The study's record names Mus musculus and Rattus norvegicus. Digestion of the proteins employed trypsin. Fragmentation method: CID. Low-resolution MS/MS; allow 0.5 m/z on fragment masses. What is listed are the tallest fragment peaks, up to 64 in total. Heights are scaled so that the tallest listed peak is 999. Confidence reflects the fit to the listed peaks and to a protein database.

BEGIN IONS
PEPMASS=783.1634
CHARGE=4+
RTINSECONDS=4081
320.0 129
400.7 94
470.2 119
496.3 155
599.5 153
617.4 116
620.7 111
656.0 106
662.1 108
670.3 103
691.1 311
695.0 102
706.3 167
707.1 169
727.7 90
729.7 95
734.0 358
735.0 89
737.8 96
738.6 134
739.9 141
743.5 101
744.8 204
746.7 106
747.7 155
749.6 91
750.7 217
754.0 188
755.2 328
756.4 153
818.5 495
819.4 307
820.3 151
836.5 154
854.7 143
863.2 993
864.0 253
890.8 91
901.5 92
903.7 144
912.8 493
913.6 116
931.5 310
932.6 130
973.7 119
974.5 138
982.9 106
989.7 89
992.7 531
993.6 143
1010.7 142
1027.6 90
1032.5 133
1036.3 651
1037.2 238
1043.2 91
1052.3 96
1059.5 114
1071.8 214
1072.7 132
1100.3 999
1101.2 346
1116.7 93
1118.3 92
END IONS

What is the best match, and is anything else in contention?
  RITVFGSGIGASC[+57.0215]VSLLTLSHHSEGLFQR | 0.99

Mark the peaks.
1100.3 y20^2; 863.2 y15^2; 1036.3 y18^2; 992.7 y17^2; 818.5 b8; 912.8 y16^2; 734.0 y20^3; 691.1 y18^3; 931.5 b9; 819.4 b8 iso1; 1071.8 y19^2; 836.5 y7; 599.5 b5-H2O or y10^2; 1010.7 b20^2; 932.6 b9 iso1; 470.2 b4; 973.7 y8; 617.4 b5; 1059.5 b11; 743.5 b7-H2O; 749.6 y6